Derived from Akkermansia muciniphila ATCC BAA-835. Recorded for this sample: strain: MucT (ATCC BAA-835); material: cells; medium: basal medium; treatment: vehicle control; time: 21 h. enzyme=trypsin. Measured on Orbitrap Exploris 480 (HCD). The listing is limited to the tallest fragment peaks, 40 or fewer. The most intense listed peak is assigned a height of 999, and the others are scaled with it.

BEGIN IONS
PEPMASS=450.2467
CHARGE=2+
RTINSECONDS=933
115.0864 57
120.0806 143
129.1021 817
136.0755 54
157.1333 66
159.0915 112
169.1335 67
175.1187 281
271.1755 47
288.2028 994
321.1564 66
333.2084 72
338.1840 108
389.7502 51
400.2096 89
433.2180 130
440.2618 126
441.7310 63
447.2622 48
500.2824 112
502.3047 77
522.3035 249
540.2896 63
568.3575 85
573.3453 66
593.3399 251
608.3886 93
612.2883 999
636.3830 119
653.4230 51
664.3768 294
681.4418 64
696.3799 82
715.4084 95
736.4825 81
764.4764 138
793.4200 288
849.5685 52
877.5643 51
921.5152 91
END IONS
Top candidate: WGRPDLR
Confidence: likely
Runners-up: none close
Fragment annotation: 159.0915: imm. W, 175.1187: y1, 271.1755: y2-NH3, 288.2028: y2, 400.2096: b3, 441.7310: precursor-NH3++, 500.2824: y4, 612.2883: b5, 696.3799: y6-NH3
Probable second peptide in the scan: LKSRPVPVKEAAALYR, 4+, precursor 450.27. Ions: 338.1840: y2, 522.3035: y4, 593.3399: y5, 664.3768: y6, 681.4418: b6, 793.4200: y7, 877.5643: b8, 921.5152: y8